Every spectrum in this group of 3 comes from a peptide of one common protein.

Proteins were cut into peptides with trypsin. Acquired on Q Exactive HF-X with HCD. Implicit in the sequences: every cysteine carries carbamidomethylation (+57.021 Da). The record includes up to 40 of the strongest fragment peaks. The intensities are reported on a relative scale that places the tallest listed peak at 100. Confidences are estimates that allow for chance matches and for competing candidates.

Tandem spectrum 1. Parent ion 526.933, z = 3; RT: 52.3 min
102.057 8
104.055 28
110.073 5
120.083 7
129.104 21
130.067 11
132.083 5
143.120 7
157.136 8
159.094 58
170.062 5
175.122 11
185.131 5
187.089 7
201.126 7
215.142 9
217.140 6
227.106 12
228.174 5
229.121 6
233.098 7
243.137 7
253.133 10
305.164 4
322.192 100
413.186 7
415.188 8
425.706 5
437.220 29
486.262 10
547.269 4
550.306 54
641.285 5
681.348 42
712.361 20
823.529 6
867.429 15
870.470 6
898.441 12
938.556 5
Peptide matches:
- VKEEPEWMLDFR (99%)
Ion assignments:
102.057 8 immonium E
104.055 28 immonium M
110.073 5 unknown
120.083 7 immonium F
129.104 21 unknown
130.067 11 unknown
132.083 5 unknown
143.120 7 unknown
157.136 8 unknown
159.094 58 immonium W
170.062 5 unknown
175.122 11 y1
185.131 5 unknown
187.089 7 unknown
201.126 7 internal LD-CO
215.142 9 unknown
217.140 6 unknown
227.106 12 internal EP
228.174 5 b2
229.121 6 internal LD
233.098 7 unknown
243.137 7 unknown
253.133 10 unknown
305.164 4 y2-NH3
322.192 100 y2
413.186 7 internal PEW
415.188 8 unknown
425.706 5 y6-NH3++
437.220 29 y3
486.262 10 b4
547.269 4 y8++
550.306 54 y4
641.285 5 unknown
681.348 42 y5
712.361 20 b6
823.529 6 unknown
867.429 15 y6
870.470 6 unknown
898.441 12 b7
938.556 5 unknown

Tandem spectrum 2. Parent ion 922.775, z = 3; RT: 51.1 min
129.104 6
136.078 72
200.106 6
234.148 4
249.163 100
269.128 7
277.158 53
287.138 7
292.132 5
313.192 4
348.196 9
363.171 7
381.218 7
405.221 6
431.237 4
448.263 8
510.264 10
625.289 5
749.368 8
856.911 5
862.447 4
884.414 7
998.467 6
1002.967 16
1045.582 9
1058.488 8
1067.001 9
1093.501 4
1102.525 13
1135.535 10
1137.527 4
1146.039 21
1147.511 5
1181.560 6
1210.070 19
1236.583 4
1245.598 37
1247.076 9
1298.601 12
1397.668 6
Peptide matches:
- YLAGASAQYESEVVYHNMKDEFSK (99%)
Ion assignments:
129.104 6 y1-H2O
136.078 72 immonium Y
200.106 6 internal AQ
234.148 4 y2
249.163 100 a2
269.128 7 internal SAQ-H2O
277.158 53 b2
287.138 7 internal SAQ
292.132 5 internal QY
313.192 4 internal LAGA
348.196 9 b3
363.171 7 internal AQY
381.218 7 y3
405.221 6 b4
431.237 4 unknown
448.263 8 unknown
510.264 10 y4
625.289 5 y5
749.368 8 unknown
856.911 5 y14++
862.447 4 unknown
884.414 7 unknown
998.467 6 y8
1002.967 16 y16++
1045.582 9 unknown
1058.488 8 y17-NH3++
1067.001 9 y17++
1093.501 4 y18-H2O++
1102.525 13 y18++
1135.535 10 y9
1137.527 4 y19-NH3++
1146.039 21 y19++
1147.511 5 unknown
1181.560 6 y20++
1210.070 19 y21++
1236.583 4 y22-H2O++
1245.598 37 y22++
1247.076 9 unknown
1298.601 12 y10
1397.668 6 y11

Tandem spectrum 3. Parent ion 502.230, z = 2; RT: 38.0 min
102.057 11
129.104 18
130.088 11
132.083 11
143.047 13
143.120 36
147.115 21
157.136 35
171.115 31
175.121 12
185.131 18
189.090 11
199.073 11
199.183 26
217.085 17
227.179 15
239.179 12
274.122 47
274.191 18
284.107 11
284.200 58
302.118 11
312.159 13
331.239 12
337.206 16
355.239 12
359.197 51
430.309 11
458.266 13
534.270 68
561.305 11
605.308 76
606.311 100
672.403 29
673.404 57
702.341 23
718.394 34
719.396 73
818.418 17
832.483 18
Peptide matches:
- DWEDVPDK (98%)
Ion assignments:
102.057 11 immonium E
129.104 18 y1-H2O
130.088 11 y1-NH3
132.083 11 unknown
143.047 13 unknown
143.120 36 unknown
147.115 21 y1
157.136 35 unknown
171.115 31 unknown
175.121 12 unknown
185.131 18 unknown
189.090 11 unknown
199.073 11 unknown
199.183 26 unknown
217.085 17 unknown
227.179 15 unknown
239.179 12 unknown
274.122 47 a2
274.191 18 unknown
284.107 11 b2-H2O
284.200 58 unknown
302.118 11 b2
312.159 13 unknown
331.239 12 unknown
337.206 16 unknown
355.239 12 unknown
359.197 51 y3
430.309 11 unknown
458.266 13 y4
534.270 68 unknown
561.305 11 unknown
605.308 76 unknown
606.311 100 unknown
672.403 29 unknown
673.404 57 unknown
702.341 23 y6
718.394 34 unknown
719.396 73 unknown
818.418 17 unknown
832.483 18 unknown
Further peaks fit a co-eluting peptide: GIILAGGSGTR [z=2] - 171.115 (b2), 175.121 (y1), 284.200 (b3), 534.270 (y6), 605.308 (y7), 718.394 (y8)

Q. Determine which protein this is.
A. Fe-S cluster assembly protein SufB (sufB, A0AAW9K441, Carnobacterium maltaromaticum).

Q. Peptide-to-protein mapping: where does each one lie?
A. VKEEPEWMLDFR (45-56), DWEDVPDK (96-103), YLAGASAQYESEVVYHNMKDEFSK (120-143).

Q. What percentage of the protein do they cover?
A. Of 470 residues, they cover 44 (9%).